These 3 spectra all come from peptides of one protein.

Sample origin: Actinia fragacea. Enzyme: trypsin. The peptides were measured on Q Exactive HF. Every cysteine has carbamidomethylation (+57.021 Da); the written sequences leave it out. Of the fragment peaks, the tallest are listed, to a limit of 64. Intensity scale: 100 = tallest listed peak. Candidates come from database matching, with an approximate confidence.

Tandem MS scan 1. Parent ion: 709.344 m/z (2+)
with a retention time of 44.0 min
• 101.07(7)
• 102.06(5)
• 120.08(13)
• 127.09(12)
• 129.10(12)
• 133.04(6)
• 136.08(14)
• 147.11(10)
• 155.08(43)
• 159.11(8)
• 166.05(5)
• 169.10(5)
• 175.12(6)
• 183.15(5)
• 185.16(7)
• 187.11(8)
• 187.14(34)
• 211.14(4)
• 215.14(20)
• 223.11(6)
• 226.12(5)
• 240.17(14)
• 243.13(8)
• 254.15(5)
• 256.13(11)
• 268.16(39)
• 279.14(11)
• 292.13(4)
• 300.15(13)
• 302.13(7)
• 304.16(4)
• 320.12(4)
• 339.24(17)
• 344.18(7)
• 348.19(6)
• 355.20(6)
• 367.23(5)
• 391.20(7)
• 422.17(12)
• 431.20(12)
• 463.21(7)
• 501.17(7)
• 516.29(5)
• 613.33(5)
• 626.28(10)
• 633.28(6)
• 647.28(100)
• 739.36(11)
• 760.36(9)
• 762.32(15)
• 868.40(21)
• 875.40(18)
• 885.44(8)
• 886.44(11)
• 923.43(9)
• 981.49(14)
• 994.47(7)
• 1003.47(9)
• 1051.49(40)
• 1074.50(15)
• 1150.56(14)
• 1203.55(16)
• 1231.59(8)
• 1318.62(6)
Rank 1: TLEAQLEEAEER (secure)
Peak annotations:
175.12: y1
304.16: y2
633.28: y5
762.32: y6
875.40: y7
1003.47: y8
1074.50: y9
1203.55: y10
215.14: b2
344.18: b3
187.14: a2
101.07: Q immonium
102.06: E immonium

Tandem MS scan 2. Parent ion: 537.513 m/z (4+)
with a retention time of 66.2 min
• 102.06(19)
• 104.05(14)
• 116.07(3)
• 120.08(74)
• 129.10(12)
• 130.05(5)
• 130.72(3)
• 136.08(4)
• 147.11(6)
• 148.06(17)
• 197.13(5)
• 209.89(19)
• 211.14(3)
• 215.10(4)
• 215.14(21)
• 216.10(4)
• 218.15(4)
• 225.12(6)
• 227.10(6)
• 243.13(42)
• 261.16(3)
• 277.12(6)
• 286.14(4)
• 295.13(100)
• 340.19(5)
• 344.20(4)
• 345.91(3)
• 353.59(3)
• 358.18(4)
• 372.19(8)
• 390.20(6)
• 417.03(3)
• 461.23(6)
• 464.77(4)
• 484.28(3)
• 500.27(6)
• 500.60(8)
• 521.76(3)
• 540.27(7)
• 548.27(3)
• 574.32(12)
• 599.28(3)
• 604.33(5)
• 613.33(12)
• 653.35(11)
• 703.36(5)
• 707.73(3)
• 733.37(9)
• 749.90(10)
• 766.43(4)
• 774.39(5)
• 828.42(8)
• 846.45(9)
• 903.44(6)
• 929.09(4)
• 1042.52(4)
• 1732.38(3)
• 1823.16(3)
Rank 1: VRDLESQVDAMEAELENAK (secure)
Peak annotations:
147.11: y1
218.15: y2
461.23: y4
574.32: y5
703.36: y6
774.39: y7
903.44: y8
484.28: b4
613.33: b5
828.42: b7
1042.52: b9
521.76: b9²⁺
129.10: y1-H2O
120.08: b2-NH3²⁺
548.27: b10-H2O²⁺
286.14: int VDA
102.06: E immonium
104.05: M immonium

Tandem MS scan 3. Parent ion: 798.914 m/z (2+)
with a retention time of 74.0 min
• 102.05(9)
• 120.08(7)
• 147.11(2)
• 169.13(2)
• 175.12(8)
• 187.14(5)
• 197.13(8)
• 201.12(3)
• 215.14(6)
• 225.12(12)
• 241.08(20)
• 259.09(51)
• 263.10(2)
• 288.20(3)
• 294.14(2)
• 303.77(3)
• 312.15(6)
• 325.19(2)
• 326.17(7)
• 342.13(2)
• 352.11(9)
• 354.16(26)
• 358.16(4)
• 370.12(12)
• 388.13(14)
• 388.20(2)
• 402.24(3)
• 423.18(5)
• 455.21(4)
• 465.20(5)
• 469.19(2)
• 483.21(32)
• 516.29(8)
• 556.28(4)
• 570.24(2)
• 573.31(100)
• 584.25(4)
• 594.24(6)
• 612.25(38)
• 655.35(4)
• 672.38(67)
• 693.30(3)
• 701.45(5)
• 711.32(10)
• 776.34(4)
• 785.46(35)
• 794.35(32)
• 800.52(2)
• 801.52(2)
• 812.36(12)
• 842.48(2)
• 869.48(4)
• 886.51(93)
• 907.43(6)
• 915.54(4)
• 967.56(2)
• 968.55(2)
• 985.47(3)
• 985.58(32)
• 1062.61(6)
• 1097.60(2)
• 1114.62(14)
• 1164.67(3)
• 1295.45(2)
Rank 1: (-17.03)-QLEEEVTLVGNNLR (secure)
Peak annotations:
175.12: y1
288.20: y2
402.24: y3
516.29: y4
573.31: y5
672.38: y6
785.46: y7
886.51: y8
985.58: y9
1114.62: y10
225.12: b2
354.16: b3
483.21: b4
612.25: b5
711.32: b6
812.36: b7
556.28: y5-NH3
655.35: y6-NH3
869.48: y8-NH3
967.56: y9-H2O
968.55: y9-NH3
465.20: b4-H2O
594.24: b5-H2O
693.30: b6-H2O
794.35: b7-H2O
907.43: b8-H2O
197.13: a2
326.17: a3
455.21: a4
584.25: a5
187.14: int TL-CO
201.12: int VT
215.14: int TL
241.08: int EE-H2O
259.09: int EE
358.16: int EEV
370.12: int EEE-H2O
388.13: int EEE
102.05: E immonium

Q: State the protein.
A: Tropomyosin-like (LOC116303629, A0A6P8IPS3, Actinia tenebrosa).

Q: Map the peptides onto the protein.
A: QLEEEVTLVGNNLR (150-163), TLEAQLEEAEER (185-196), VRDLESQVDAMEAELENAK (204-222).

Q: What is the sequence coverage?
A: 45 of 242 residues covered (19%).